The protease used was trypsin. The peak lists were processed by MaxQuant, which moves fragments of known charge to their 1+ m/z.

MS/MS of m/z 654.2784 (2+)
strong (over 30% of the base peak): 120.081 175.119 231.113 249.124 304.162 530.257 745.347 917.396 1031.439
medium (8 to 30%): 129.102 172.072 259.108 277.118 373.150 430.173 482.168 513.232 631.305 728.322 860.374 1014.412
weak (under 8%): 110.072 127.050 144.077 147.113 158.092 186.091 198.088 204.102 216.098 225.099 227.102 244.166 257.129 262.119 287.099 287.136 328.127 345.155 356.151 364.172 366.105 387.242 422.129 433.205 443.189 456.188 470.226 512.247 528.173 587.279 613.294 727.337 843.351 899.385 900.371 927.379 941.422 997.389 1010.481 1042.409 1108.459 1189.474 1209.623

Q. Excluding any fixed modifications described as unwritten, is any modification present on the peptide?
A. No, nothing to report.

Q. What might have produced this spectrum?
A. {"EFNGDNTPEER": 0.99}

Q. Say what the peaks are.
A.
120.081 F immonium
144.077 int. NG-CO
158.092 y1-NH3
172.072 int. NG
175.119 y1
198.088 int. NT-H2O
216.098 int. NT
227.102 int. PE
249.124 a2
259.108 b2-H2O
262.119 int. FN
277.118 b2
287.099 int. NGD
287.136 y2-NH3
304.162 y2
364.172 y6-H2O(2+)
373.150 b3-H2O
430.173 b4-H2O
433.205 y3
512.247 y4-H2O
513.232 y4-NH3
530.257 y4
613.294 y5-H2O
631.305 y5
727.337 y6-H2O
728.322 y6-NH3
745.347 y6
843.351 y7-NH3
860.374 y7
899.385 y8-H2O
900.371 y8-NH3
917.396 y8
1014.412 y9-NH3
1031.439 y9

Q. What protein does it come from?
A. Pyroglutamyl-peptidase 1 isoform X1 (LOC118265951, A0A9R0CZM7, Spodoptera frugiperda), residues 135 to 145.